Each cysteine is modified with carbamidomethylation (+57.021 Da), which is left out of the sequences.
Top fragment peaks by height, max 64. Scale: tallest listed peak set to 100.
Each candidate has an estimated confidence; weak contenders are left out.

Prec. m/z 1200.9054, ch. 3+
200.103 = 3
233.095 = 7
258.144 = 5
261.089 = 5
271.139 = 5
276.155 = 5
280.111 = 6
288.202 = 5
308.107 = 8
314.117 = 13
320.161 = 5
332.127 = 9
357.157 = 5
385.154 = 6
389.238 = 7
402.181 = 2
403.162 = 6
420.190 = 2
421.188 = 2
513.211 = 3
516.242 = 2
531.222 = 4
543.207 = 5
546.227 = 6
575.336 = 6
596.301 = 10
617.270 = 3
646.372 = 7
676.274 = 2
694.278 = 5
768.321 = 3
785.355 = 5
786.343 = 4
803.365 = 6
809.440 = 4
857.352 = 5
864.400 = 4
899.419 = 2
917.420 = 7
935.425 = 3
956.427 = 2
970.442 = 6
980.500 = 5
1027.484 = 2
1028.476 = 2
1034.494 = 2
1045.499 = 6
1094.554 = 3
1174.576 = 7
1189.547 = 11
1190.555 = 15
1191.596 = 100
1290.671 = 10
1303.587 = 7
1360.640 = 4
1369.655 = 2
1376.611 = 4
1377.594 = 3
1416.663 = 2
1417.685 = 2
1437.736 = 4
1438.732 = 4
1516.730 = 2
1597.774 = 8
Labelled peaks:
276.155 y2 +EK
389.238 y3 +I
575.336 y5 +SV
646.372 y6 +A
809.440 y7 +Y
980.500 y9 +GN
1094.554 y10 +N
1191.596 y11 +P
596.301 y11(2+)
1290.671 y12 +V
1437.736 y13 +F
1597.774 y14 +C
261.089 b2 +EM
332.127 b3 +A
403.162 b4 +A
531.222 b5 +Q
694.278 b6 +Y
864.400 b8 +GL
935.425 b9 +A
1034.494 b10 +V
258.144 y2-H2O
1174.576 y11-NH3
1360.640 y25-NH3(2+)
314.117 b3-H2O
385.154 b4-H2O
513.211 b5-H2O
676.274 b6-H2O
917.420 b9-H2O
233.095 a2
200.103 AQ internal
271.139 AAQ internal
280.111 CF-CO internal
308.107 CF internal
402.181 MAAQ internal
421.188 ICF internal
546.227 PNGNY internal
617.270 PNGNYA internal
1438.732 y13 M+1
Interpretation: EMAAQYGLAVADKPDSQDICFVPNGNYASVIEK
Est. probability: 99%
PTMs: only the fixed ones
Calculated mass: 3599.6912 Da
Precursor mass error: +0.9 ppm
Cleavages seen: 19 of 32
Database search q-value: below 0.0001
From protein: tRNA-specific 2-thiouridylase MnmA (mnmA, Q5LST9)
Location: 192-224
Organism: Ruegeria pomeroyi
Observed mass: 3599.694 Da

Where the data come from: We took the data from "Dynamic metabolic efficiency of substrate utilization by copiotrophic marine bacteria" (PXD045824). Species in the dataset: Alteromonas macleodii and Ruegeria pomeroyi DSS-3. The enzyme used for digestion was trypsin. Source instrument: Orbitrap Fusion.